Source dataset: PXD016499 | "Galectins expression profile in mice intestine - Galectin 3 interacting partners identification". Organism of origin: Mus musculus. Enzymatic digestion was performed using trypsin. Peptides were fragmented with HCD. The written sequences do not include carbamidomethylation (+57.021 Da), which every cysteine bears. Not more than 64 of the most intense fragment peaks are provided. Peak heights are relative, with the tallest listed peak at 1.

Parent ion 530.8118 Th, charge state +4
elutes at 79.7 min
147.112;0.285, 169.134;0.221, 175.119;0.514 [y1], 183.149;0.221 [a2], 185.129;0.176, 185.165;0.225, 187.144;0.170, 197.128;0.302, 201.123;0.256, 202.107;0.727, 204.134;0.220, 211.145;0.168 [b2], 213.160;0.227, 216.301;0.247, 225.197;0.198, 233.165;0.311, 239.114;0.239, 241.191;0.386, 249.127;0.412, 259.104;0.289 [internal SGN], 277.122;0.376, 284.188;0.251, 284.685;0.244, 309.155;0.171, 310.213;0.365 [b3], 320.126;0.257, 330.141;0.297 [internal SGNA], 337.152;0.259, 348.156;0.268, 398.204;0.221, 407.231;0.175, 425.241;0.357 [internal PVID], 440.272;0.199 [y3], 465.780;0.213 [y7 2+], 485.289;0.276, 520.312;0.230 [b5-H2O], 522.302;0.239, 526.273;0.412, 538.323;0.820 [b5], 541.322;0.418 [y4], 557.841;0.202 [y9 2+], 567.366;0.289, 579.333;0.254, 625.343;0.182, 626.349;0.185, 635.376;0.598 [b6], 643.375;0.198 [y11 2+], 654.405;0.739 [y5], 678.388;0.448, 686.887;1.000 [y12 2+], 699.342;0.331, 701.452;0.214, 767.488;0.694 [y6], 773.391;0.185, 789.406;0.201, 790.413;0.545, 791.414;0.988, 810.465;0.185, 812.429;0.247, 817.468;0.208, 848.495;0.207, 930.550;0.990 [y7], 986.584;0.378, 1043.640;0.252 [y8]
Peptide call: LPVIDPISGNALYILTHKR (0.98)
Modified residues: none
Calculated monoisotopic mass: 2119.2154 Da
Bond coverage: 14 of 18
Organism: Mus musculus
Order not shown by the fragments: L1-P2, I4-D5, G9-N10, H17-K18